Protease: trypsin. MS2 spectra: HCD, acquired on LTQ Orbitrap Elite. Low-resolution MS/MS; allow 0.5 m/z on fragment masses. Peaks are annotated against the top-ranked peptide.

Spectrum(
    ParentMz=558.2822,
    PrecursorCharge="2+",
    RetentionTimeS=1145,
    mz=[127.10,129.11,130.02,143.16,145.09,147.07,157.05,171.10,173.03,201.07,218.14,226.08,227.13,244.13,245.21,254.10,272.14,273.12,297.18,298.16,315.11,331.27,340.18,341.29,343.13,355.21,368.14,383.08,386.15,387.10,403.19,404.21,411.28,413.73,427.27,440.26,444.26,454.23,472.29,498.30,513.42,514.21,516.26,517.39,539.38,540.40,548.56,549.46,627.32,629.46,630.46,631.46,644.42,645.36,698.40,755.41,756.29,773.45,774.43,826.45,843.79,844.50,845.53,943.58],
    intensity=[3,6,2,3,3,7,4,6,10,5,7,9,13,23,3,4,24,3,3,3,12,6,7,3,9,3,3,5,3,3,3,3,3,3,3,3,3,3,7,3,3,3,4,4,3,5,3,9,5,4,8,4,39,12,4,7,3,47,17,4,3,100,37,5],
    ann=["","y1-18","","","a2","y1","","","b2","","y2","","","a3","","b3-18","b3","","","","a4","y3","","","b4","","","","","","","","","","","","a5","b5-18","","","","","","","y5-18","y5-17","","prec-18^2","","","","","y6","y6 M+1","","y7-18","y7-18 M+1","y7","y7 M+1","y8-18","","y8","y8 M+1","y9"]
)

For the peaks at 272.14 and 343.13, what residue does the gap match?
A gap of 70.99 fits alanine (A), residue mass 71.04.

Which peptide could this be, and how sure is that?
{"DGVAESPELAK": 0.99}

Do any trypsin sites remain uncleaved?
Missed cleavages: none.

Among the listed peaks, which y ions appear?
y1, y2, y3, y6, y7, y8 and y9.

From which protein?
Acetate--CoA ligase (acsA, F4BX06, Methanothrix soehngenii), residues 584 to 594.